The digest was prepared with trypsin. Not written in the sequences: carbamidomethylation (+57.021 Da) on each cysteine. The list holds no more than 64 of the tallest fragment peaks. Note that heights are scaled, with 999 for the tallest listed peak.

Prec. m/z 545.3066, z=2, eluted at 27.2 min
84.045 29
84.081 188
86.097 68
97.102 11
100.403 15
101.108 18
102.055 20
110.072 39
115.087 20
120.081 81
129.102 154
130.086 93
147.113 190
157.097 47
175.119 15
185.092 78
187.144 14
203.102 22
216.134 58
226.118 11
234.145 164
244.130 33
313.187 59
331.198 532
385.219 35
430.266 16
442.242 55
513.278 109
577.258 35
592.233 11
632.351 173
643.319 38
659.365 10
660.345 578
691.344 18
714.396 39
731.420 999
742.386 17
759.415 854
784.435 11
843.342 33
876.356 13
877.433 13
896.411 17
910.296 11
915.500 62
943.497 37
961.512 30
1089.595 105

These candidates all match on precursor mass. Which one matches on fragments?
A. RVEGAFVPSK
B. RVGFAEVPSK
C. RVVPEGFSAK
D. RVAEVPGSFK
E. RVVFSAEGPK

RVEGAFVPSK, candidate A. b and y ions with a match: 10 for A, 7 for B, 2 for C, 2 for D and 2 for E.

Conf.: very high
Annotation:
- 147.113: y1+
- 234.145: y2+
- 331.198: y3+
- 430.266: y4+
- 385.219: b3+
- 442.242: b4+
- 513.278: b5+
- 660.345: b6+
- 759.415: b7+
- 943.497: b9+
- 129.102: y1-H2O+
- 130.086: y1-NH3+
- 216.134: y2-H2O+
- 313.187: y3-H2O+
- 915.500: y9-H2O+
- 643.319: b6-NH3+
- 742.386: b7-NH3+
- 632.351: a6+
- 731.420: a7+
- 157.097: internal-PS-CO
- 185.092: internal-PS
- 84.045: imm. E-H2O
- 84.081: imm. K-NH3
- 101.108: imm. K
- 102.055: imm. E
- 120.081: imm. F